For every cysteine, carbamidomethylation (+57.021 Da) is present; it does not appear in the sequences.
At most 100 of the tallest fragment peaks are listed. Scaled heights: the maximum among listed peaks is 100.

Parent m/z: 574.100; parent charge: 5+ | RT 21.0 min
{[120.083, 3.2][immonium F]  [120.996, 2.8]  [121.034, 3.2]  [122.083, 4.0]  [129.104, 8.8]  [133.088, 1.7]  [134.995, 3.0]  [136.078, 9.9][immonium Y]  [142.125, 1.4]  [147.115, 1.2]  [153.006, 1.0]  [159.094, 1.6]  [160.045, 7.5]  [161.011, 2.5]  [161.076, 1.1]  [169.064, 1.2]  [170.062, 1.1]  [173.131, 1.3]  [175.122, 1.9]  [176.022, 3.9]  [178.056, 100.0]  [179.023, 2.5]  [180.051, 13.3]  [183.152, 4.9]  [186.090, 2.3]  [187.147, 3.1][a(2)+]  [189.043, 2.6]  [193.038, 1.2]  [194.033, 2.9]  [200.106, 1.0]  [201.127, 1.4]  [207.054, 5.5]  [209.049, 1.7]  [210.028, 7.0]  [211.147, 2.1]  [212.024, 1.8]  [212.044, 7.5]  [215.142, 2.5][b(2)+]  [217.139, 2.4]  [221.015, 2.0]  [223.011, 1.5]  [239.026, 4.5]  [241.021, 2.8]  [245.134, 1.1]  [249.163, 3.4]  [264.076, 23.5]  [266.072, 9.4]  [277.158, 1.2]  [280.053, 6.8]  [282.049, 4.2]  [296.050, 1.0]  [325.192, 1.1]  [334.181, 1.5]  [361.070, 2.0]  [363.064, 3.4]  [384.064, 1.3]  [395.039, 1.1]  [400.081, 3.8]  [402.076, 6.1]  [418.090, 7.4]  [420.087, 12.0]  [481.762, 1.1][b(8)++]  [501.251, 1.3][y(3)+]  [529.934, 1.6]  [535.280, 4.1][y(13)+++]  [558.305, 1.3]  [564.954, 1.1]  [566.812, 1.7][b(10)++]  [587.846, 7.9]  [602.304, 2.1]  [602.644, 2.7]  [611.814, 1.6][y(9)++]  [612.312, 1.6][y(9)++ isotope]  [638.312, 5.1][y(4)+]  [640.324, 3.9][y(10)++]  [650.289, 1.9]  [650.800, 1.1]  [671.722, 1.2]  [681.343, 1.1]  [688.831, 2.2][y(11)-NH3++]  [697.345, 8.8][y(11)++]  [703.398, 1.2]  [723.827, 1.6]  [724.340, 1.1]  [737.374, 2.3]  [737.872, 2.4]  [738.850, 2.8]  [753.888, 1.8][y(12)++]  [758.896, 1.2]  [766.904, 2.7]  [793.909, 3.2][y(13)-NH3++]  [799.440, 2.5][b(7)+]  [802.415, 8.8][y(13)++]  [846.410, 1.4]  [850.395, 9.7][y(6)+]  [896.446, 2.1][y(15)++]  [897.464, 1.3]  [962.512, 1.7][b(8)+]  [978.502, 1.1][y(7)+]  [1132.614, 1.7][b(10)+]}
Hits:
1. LTEKQAQYLGMPINGPFKPDHYRY - 90%
Share of listed intensity explained: 19%
Bond coverage: 14 of 23
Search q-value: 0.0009
Observed mass: 2865.464 Da

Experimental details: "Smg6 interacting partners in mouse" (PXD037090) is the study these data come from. The analysed material came from Mus musculus. Experimental condition: material: testis lysate; treatment: immunoprecipitation with anti-SMG7. The digestion used trypsin. The instrument was LTQ Orbitrap Elite, and the fragmentation method was HCD.